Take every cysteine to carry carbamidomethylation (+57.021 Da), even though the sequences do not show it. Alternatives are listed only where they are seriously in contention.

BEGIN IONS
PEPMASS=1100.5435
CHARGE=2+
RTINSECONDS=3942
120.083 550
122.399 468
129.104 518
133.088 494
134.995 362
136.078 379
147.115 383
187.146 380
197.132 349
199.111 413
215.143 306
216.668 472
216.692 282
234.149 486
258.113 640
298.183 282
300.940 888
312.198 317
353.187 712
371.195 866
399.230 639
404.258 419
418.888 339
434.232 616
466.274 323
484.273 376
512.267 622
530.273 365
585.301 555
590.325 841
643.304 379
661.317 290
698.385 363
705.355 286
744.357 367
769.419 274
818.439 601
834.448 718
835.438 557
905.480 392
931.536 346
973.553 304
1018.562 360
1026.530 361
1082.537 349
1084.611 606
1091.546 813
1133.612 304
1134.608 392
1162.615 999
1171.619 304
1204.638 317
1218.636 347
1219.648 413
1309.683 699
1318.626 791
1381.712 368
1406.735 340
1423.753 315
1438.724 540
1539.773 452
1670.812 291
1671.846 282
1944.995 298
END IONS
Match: TPLSMMTGYSEAIIDGVAESK (99%)
Modifications: none
Share of listed intensity explained: 39%
Bonds covered: 15 of 20
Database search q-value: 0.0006
Observed mass: 2199.072 Da
Annotated peaks: y6 = 590.325, p-H2O(2+) = 1091.546, b4 = 399.230, b5-H2O = 512.267, y4 = 434.232, y8 = 818.439, y14 = 1438.724, y1-H2O = 129.104, y2 = 234.149, y15 = 1539.773, b2 = 199.111, y12 isotope = 1219.648, y1 = 147.115, b6-H2O = 643.304, immonium Y = 136.078, y13 = 1381.712, b7-H2O = 744.357, b5 = 530.273, y12 = 1218.636, y9 = 931.536, b3 = 312.198, y16 = 1670.812, b6 = 661.317, y7 = 705.355, int. PLS = 298.183

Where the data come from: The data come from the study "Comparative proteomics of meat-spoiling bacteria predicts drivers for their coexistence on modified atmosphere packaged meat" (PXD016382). Conditions of this sample: material: bacterial cells; medium: meat simulation medium; time: exponential growth phase. Protease used: trypsin. Instrument and fragmentation method: Q Exactive HF-X, HCD.